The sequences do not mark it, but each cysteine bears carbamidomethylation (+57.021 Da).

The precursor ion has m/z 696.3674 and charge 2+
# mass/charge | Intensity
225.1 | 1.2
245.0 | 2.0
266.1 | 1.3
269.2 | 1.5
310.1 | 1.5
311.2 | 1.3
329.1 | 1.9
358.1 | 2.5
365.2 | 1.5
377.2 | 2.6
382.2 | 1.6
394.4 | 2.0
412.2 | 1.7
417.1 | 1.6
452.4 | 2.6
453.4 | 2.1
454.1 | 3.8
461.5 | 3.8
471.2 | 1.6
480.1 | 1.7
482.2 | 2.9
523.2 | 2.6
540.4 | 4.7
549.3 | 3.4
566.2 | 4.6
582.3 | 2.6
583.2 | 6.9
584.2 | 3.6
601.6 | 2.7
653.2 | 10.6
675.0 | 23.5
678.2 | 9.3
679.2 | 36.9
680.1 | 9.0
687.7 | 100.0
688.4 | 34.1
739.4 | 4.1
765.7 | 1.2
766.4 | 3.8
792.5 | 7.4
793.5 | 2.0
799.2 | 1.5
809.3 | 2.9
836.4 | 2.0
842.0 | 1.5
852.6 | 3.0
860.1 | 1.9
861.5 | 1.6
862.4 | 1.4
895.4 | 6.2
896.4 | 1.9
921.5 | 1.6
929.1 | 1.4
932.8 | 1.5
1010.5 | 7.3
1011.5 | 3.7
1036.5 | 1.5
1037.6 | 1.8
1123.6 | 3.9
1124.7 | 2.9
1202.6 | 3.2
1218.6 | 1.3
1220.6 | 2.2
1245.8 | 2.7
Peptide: [Delta:H(2)C(2)]-QNLDEILQQHK (prob. 85%); alternatively another sequence or form (prob. 15%)
PTMs: an acetaldehyde adduct on the N-terminus | Calculated mass: 1390.7205 Da | Error: -0.2 ppm | Explained intensity: 43% | From protein: Nuclear receptor corepressor 2 (NCOR2, Q9Y618) | Residues whose order the peaks leave open: Q1-N2, Q8-H10
Peak identities:
  523.2 y4-NH3
  540.4 y4
  653.2 y5
  687.7 prec-H2O²⁺
  739.4 b6
  766.4 y6
  852.6 b7
  895.4 y7
  896.4 y7 iso1
  1010.5 y8
  1011.5 y8 iso1
  1123.6 y9
  1124.7 y9 iso1
  1220.6 y10-NH3
  1245.8 b10

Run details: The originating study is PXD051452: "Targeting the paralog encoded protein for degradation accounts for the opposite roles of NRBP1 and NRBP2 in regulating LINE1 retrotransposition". Taxon: Homo sapiens. Sample details: strain: MCF-7; material: cells; extract: immunoprecipitate, in-gel trypsin digest. Peptides were produced with trypsin as the protease. Expect fragment mass errors of up to 0.5 m/z.